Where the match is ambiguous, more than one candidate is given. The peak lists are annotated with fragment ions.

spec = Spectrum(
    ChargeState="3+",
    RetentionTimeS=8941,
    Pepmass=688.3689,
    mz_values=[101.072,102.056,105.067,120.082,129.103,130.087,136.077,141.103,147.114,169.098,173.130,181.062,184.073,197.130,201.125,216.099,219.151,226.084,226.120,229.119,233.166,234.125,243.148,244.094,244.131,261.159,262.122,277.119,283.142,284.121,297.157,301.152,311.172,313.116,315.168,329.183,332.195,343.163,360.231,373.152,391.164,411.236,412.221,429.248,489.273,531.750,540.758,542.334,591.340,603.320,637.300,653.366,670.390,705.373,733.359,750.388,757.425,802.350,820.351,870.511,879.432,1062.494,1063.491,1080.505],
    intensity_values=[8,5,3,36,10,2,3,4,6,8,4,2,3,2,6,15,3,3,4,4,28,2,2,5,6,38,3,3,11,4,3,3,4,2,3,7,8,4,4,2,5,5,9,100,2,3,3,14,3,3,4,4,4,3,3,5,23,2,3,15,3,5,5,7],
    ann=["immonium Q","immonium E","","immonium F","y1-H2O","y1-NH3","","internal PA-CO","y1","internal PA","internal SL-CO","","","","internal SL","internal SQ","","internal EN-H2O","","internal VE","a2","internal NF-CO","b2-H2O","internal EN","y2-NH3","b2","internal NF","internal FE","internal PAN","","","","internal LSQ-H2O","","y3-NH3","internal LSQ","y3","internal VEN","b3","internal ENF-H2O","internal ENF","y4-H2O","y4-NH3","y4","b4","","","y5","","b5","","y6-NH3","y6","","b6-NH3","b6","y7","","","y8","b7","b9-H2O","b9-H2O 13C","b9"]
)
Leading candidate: LFVENFENSLLSQIPANK
Probability correct: 0.99
Formula: C94H147N23O29 | Calculated monoisotopic mass: 2062.0735 Da | Precursor error: +5.5 ppm | Share of listed intensity explained: 89% | Backbone bonds with an ion: 14 of 17 | Protein match: Dihydrolipoamide dehydrogenase-binding protein of pyruvate dehydrogenase complex (PDX1, Q5AKV6) | Location: 395-412 | Protein's organism: Candida albicans | Precursor neutral mass: 2062.085 Da

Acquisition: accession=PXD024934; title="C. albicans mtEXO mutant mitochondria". The sample is from Candida albicans. The sample: material: isolated mitochondria; extract: FASP trypsin digest. Digestion: trypsin. Instrument: LTQ Orbitrap Elite (fragmentation by HCD).